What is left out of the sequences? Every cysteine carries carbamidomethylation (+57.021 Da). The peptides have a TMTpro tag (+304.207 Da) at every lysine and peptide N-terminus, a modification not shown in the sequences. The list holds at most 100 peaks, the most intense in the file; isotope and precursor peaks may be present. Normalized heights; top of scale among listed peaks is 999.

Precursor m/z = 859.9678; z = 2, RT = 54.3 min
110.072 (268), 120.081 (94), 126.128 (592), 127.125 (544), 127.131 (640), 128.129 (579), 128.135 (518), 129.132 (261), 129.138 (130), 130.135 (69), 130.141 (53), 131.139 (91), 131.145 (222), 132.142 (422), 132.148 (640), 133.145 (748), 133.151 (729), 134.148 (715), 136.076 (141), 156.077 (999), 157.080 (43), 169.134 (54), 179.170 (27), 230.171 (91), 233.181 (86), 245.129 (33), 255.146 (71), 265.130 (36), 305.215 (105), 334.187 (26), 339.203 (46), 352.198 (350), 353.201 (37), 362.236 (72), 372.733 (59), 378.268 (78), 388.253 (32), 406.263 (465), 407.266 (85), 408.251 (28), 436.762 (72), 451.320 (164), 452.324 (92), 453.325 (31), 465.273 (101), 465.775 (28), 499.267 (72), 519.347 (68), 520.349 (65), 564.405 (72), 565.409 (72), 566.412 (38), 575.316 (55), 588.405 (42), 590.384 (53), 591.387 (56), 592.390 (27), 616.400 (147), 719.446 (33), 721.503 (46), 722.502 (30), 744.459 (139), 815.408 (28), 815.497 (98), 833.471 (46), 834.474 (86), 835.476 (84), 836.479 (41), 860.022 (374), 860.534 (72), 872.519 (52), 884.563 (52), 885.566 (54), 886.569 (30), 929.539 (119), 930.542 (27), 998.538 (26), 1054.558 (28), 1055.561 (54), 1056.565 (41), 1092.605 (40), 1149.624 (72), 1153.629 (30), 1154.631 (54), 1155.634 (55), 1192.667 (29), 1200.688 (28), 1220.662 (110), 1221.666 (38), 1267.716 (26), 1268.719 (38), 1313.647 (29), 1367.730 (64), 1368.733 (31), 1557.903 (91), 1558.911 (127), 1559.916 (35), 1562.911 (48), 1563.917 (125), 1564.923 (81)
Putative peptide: TPIQAGGYGAFPVH [very strong]
Elemental formula: C74[13C]7H120N18[15N]2O21
Calculated monoisotopic mass: 1717.9112 Da
Precursor error: +5.7 ppm
Explained intensity: 76%
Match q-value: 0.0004
Organism: Homo sapiens
Observed mass: 1717.921 Da
Matched peaks: 156.077 y(1), 255.146 y(2), 352.198 y(3), 499.267 y(4), 406.263 b(1), 616.400 b(3), 744.459 b(4), 815.497 b(5), 872.519 b(6), 929.539 b(7), 1092.605 b(8), 1149.624 b(9), 1220.662 b(10), 1367.730 b(11), 334.187 y(3)-H2O, 378.268 a(1), 588.405 a(3), 1192.667 a(10), 245.129 FP internal, 339.203 PIQ internal, 110.072 imm H, 120.081 imm F, 136.076 imm Y, 305.215 cleaved tag, 126.128 tag reporter, 127.125 tag reporter, 127.131 tag reporter, 128.129 tag reporter, 128.135 tag reporter, 129.132 tag reporter, 129.138 tag reporter, 130.135 tag reporter, 130.141 tag reporter, 131.139 tag reporter, 131.145 tag reporter, 132.142 tag reporter, 132.148 tag reporter, 133.145 tag reporter, 133.151 tag reporter, 134.148 tag reporter, 157.080 y(1) M+1, 353.201 y(3) M+1, 407.266 b(1) M+1, 930.542 b(7) M+1, 1221.666 b(10) M+1, 1368.733 b(11) M+1

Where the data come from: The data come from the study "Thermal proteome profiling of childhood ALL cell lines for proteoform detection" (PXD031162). The sample derives from Homo sapiens. Conditions of this sample: material: cells; health: childhood B cell precursor acute lymphoblastic leukemia; extract: soluble protein after heat treatment; fraction: 55. Digestion was done with trypsin. The spectra come from Q Exactive HF, and fragmentation was by HCD.